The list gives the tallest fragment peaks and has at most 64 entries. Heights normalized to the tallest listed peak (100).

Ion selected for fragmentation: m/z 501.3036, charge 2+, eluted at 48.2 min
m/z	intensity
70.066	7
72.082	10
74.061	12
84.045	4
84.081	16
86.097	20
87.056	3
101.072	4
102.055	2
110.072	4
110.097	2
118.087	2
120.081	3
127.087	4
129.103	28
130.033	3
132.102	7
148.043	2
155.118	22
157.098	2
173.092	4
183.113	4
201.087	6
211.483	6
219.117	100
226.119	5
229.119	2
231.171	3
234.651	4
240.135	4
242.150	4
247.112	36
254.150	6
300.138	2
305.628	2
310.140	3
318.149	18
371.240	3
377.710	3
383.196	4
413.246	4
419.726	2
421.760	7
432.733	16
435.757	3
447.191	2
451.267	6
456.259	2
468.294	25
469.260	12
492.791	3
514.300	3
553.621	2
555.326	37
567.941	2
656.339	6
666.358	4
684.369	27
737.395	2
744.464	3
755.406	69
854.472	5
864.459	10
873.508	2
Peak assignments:
132.10,y1 +L
231.17,y2 +V
744.46,y7
873.51,y8 +E
435.76,b8 2+
240.14,b2-H2O
377.71,b7-NH3 2+
492.79,precursor-NH3 2+
72.08,Imm-V
84.05,Imm-E-H2O
84.08,Imm-K-NH3
86.10,Imm-L/I
101.07,Imm-Q
102.06,Imm-E
Possible sequences:
1) KESGKLQVL (confidence 90%)
Mods: none | Theoretical neutral mass: 1000.5917 Da | Mass error: +0.9 ppm | From protein: DNA repair and recombination protein RAD54B (RAD54B, Q9Y620) | Position in protein: 639-647 | Residues whose order the peaks leave open: S3-Q7

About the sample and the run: Species sampled: Homo sapiens. Sample details: strain: HAP1; material: cultured cells; extract: HLA class I immunopeptides (W6/32 immunoprecipitation). Digestion enzyme: none used. Acquired on Q Exactive HF with HCD.